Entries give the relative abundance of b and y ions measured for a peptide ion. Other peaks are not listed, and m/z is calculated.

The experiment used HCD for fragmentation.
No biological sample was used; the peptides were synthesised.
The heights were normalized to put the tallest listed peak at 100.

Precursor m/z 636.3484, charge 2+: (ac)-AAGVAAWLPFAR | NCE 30
175.119 ... 4 "y1"
185.092 ... 13 "b2"
242.114 ... 93 "b3"
246.156 ... 1 "y2"
341.182 ... 76 "b4"
393.224 ... 1 "y3"
412.219 ... 65 "b5"
483.256 ... 46 "b6"
490.277 ... 68 "y4"
603.361 ... 38 "y5"
669.336 ... 15 "b7"
782.420 ... 2 "b8"
789.441 ... 64 "y6"
860.478 ... 54 "y7"
931.515 ... 100 "y8"
1030.583 ... 4 "y9"
1087.605 ... 3 "y10"

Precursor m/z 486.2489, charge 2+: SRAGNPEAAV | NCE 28
118.086 ... 25 "y1"
189.123 ... 50 "y2"
244.140 ... 1 "b2"
260.160 ... 7 "y3"
292.151 ... 26 "b6++"
356.672 ... 81 "b7++"
372.199 ... 1 "b4"
392.191 ... 100 "b8++"
427.709 ... 28 "b9++"
486.242 ... 74 "b5"
583.295 ... 1 "b6"
712.337 ... 69 "b7"
783.374 ... 100 "b8"
854.411 ... 45 "b9"

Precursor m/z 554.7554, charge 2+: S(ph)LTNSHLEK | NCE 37
147.113 ... 100 "y1"
276.155 ... 60 "y2"
281.090 ... 6 "b2"
364.190 ... 2 "y6++"
382.137 ... 3 "b3"
389.239 ... 47 "y3"
414.714 ... 9 "y7++"
526.298 ... 29 "y4"
613.330 ... 51 "y5"
727.373 ... 47 "y6"
828.421 ... 55 "y7"
941.505 ... 2 "y8"

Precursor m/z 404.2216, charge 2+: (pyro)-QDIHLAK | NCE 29
147.113 ... 49 "y1"
218.150 ... 45 "y2"
227.066 ... 4 "b2"
234.650 ... 25 "y4++"
291.192 ... 22 "y5++"
331.234 ... 52 "y3"
348.706 ... 3 "y6++"
468.293 ... 44 "y4"
477.209 ... 100 "b4"
581.377 ... 3 "y5"
590.293 ... 44 "b5"
661.330 ... 24 "b6"